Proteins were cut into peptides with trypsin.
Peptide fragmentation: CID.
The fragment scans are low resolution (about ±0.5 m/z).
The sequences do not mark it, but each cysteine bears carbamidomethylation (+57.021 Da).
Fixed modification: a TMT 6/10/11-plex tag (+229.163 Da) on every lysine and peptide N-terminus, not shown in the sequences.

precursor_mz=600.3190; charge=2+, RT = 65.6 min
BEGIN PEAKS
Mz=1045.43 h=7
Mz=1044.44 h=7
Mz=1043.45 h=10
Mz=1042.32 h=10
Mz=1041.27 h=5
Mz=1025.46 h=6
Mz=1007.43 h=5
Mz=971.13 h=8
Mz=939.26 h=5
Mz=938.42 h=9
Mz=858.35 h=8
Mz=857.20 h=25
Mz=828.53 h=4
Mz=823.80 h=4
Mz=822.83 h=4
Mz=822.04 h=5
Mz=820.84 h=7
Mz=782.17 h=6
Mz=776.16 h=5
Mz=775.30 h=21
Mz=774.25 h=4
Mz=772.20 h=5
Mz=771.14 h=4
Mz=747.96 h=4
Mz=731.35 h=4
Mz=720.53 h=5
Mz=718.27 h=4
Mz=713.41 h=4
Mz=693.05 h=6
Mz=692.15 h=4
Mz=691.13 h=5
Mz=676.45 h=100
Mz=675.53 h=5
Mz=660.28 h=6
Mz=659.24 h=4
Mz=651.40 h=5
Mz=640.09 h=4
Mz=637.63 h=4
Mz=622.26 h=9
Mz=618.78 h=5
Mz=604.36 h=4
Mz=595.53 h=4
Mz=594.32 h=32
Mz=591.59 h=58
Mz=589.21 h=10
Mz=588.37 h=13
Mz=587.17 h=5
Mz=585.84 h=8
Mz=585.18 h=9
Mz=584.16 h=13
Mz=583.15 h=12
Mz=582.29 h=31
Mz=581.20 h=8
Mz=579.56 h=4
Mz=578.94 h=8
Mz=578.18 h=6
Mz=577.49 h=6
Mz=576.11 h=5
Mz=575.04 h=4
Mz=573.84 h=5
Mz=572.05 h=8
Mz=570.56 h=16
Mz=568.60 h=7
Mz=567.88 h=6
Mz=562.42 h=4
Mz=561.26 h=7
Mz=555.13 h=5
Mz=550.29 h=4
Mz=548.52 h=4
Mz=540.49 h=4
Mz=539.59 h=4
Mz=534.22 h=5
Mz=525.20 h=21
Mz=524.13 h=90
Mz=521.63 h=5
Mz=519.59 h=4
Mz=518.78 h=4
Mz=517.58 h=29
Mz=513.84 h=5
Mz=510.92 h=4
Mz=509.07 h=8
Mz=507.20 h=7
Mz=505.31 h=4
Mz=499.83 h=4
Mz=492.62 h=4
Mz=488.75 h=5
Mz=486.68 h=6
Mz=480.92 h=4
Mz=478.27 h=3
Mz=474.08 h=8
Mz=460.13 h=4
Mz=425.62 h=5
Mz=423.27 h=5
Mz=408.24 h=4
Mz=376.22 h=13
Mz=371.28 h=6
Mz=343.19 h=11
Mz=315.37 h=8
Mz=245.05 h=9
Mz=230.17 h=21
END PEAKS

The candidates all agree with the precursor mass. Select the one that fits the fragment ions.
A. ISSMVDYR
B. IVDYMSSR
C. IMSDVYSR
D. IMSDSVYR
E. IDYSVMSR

Candidate C. Match counts for b and y ions: 4 for A, 5 for B, 10 for C, 7 for D and 7 for E.

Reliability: confident
Annotation:
- b4, 676.45
- y4, 524.13
- prec-H2O^2+, 591.59
- y7, 857.20
- b5, 775.30
- y4 iso1, 525.20
- b1, 343.19
- y2-NH3, 245.05
- y5-NH3, 622.26
- b6, 938.42
- y7 iso1, 858.35
- b2, 474.08
- y4-NH3, 507.20
- b3, 561.26
- b7, 1025.46
- b6 iso1, 939.26
- b5 iso1, 776.16
- b7-H2O, 1007.43